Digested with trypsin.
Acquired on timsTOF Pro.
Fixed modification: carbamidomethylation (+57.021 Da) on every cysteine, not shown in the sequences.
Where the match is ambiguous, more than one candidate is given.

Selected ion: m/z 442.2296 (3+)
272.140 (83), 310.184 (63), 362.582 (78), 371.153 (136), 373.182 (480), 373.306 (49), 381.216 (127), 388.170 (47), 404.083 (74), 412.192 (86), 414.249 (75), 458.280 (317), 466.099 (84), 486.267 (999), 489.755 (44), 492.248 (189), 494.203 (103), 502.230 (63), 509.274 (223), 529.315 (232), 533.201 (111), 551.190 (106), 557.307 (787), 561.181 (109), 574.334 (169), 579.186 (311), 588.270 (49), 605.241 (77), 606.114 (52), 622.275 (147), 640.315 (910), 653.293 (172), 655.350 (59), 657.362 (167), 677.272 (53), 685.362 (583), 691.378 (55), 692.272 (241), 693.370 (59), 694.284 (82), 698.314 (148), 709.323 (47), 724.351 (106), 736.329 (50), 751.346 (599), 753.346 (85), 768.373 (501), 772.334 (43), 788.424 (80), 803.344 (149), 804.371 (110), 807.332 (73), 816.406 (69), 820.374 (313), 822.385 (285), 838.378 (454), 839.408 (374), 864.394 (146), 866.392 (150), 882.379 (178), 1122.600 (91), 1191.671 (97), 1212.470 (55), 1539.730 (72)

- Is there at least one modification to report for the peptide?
  No, there is none to report.

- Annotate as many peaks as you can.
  [(272.140, "b2"), (373.182, "b3"), (381.216, "y3"), (486.267, "b4"), (492.248, "y4-NH3"), (509.274, "y4"), (529.315, "a5"), (557.307, "b5"), (640.315, "y5"), (685.362, "b6"), (751.346, "y6-NH3"), (768.373, "y6"), (816.406, "b7"), (822.385, "y7-NH3"), (839.408, "y7")]

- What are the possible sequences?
  RDTIAQMQAYK
P(correct): 0.99

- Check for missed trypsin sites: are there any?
  1 altogether: after R1.

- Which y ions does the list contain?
  y3, y4, y5, y6 and y7.